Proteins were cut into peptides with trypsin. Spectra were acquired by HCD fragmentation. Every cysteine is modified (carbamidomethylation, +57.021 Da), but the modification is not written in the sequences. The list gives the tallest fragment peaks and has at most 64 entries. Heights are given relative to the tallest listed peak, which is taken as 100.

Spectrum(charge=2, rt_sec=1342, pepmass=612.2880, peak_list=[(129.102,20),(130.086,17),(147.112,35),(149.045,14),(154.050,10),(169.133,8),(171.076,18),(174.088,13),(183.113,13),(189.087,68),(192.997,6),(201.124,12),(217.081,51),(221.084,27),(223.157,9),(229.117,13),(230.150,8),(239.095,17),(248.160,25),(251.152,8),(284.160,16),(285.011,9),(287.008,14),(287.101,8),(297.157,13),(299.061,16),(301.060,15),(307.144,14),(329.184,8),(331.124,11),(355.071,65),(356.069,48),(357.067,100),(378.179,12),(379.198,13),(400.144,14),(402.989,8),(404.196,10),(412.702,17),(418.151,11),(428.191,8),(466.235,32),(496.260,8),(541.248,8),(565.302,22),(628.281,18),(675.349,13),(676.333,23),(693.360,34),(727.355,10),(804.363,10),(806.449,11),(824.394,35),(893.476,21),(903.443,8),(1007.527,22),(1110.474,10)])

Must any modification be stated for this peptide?
The answer is no.

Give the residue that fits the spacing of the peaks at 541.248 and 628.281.
The observed gap, 87.033, agrees with the residue mass of serine (S), 87.032.

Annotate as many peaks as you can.
y1 +K: 147.112
y2 +C: 307.144
y3 +A: 378.179
y4 +Y: 541.248
y5 +S: 628.281
y6 +V: 727.355
y7 +P: 824.394
y7++: 412.702
y10 +DGN: 1110.474
b2 +ID: 229.117
y1-H2O: 129.102
y1-NH3: 130.086
y7-NH3++: 404.196
a2: 201.124

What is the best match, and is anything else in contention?
IDGNPVSYACK (confident, 99%)

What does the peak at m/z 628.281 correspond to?
m/z 628.281 = y5; the last 5 residues (SYACK), charge 1+.

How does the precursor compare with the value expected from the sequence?
m/z (calc) = 612.2899; error = -3.1 ppm.

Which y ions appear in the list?
y1, y2, y3, y4, y5, y6, y7 and y10.